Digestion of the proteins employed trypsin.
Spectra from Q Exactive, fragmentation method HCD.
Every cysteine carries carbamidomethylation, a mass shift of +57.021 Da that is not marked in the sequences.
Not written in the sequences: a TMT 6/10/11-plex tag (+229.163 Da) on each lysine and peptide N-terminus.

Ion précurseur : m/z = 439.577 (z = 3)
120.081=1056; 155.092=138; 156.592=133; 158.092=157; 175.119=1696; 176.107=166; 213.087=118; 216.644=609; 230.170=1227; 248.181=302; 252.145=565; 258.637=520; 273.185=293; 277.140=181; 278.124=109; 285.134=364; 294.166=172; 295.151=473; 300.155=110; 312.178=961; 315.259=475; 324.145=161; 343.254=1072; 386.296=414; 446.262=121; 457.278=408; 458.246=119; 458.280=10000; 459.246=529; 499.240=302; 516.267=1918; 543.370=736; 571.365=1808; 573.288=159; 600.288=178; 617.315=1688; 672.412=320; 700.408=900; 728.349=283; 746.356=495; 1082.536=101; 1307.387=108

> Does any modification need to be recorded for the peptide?
No reportable modification.

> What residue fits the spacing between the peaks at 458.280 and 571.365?
For a gap of 113.085, the match is leucine or isoleucine (L/I), with residue mass 113.084.

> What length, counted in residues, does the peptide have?
The peptide has 9 residues.

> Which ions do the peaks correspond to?
ion	m/z
y1+	175.119
y2+	312.178
y2++	156.592
y3+	459.246
y4+	516.267
y4++	258.637
y5+	617.315
y6+	746.356
b1+	343.254
b2+	458.280
b3+	571.365
b4+	700.408
y1-NH3+	158.092
y2-H2O+	294.166
y2-NH3+	295.151
y4-NH3+	499.240
y5-NH3+	600.288
y5-H2O++	300.155
y6-H2O+	728.349
a1+	315.259
a3+	543.370
a4+	672.412
internal FH	285.134
Imm-F	120.081
tag ion	230.170

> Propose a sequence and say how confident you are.
LDIETGFHR
Match confidence: 99%